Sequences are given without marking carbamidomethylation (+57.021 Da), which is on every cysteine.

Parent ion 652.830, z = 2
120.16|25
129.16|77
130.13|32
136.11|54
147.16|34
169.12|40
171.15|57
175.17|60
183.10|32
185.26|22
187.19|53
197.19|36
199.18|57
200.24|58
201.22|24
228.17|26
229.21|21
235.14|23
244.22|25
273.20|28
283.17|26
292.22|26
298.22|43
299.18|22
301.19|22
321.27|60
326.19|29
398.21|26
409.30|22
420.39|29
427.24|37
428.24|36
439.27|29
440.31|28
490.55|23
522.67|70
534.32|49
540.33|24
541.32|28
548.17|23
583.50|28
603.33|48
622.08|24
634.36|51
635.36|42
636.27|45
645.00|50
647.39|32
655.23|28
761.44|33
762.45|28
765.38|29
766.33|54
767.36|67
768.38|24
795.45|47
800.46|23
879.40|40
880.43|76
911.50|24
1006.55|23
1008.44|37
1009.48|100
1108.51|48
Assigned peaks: a2 171.15, y1 175.17, b2 199.18, y2-17 273.20, b3 298.22, b4-18 409.30, b4 427.24, b5 540.33, y6 634.36, y7 765.38
Candidates: {"TPVELMSSVADR": "99%"}
Modifications: none
Formula: C54H93N15O20S
Matched intensity: 17%
Backbone bonds with an ion: 6 of 11
Protein's organism: Salmonella phage
Precursor neutral mass: 1303.645 Da
Order not shown by the fragments: T1-P2, S7-D11

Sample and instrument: Organism: Salmonella phage SPN3US. Sample conditions: material: cells; medium: M9CA medium with glucose. Enzyme used for proteolysis: trypsin. Instrument = Orbitrap Fusion Lumos. The fragment scans are low resolution (about ±0.5 m/z).